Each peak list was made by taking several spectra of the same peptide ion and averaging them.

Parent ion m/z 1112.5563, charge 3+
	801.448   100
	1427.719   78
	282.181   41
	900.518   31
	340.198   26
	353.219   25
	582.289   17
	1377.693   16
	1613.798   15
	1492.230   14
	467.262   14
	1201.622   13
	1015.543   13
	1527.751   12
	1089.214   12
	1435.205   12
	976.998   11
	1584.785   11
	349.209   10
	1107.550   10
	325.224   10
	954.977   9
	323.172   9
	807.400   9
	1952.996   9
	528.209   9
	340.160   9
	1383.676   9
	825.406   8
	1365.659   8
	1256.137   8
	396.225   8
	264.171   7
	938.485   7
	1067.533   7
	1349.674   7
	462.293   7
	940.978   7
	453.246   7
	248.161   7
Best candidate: APLANN(+0.98)GSVLEQSTPNKWPEWDVPGGQLTTK (high)
PTMs: deamidation on N6 | Chemical formula: C148H227N39O49 | Explained intensity: 90%
Fragment ions: y2 = 248.161, y3 = 349.209, y4 = 462.293, y8 = 801.448, y9 = 900.518, y10 = 1015.543, y11 = 1201.622, y13 = 1427.719, y14 = 1613.798, y14^2 = 807.400, y17 = 1952.996, y17^2 = 976.998, y22^2 = 1256.137, y25^2 = 1377.693, y26^2 = 1435.205, y27^2 = 1492.230, y28^2 = 1527.751, b3 = 282.181, b4 = 353.219, b5 = 467.262, b6 = 582.289, b9 = 825.406, b11 = 1067.533, b14 = 1383.676, b18^2 = 954.977, b3-H2O = 264.171, b14-H2O = 1365.659, a4 = 325.224, internal-PGGQ = 340.160, internal-PNK = 340.198, internal-PLAN = 396.225, internal-PGGQL = 453.246, internal-PEWD = 528.209

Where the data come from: In terms of species, the sample is from Escherichia coli. The peptide ions were fragmented by HCD.